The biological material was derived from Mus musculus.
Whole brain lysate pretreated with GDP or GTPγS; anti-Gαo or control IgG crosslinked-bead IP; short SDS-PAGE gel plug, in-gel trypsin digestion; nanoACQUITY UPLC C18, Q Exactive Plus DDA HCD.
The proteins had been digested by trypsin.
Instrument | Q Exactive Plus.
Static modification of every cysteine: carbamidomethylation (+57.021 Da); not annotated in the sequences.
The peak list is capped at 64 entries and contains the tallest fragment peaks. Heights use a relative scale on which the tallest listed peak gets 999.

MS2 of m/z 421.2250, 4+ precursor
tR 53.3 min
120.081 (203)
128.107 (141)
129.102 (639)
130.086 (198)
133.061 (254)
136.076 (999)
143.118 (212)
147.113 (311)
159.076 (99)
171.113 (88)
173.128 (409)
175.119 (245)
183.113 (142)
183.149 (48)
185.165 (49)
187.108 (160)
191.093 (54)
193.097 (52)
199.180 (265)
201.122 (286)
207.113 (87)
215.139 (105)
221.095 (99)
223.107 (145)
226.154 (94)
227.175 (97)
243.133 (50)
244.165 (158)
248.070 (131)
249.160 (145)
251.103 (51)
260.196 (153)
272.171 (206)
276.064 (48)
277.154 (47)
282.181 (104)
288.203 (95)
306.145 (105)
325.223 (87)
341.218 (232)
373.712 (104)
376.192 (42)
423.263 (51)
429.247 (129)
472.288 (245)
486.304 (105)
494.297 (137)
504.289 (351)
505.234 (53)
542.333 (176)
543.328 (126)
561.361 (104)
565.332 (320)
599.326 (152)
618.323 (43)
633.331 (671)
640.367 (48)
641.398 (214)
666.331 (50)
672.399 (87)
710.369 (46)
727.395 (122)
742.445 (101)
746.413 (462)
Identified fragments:
* 147.11 = y1
* 504.29 = y4
* 633.33 = y5
* 746.41 = y6
* 373.71 = y6(2+)
* 129.10 = y1-H2O
* 130.09 = y1-NH3
* 136.08 = immonium Y
Top candidate: VKEESSYLLESNRK
Chance of being right: 0.90
Formula: C72H120N20O26
Mass error: +1.6 ppm
Matched intensity: 34%
Cleavages seen: 4 of 13
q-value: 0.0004
Protein's organism: Mus musculus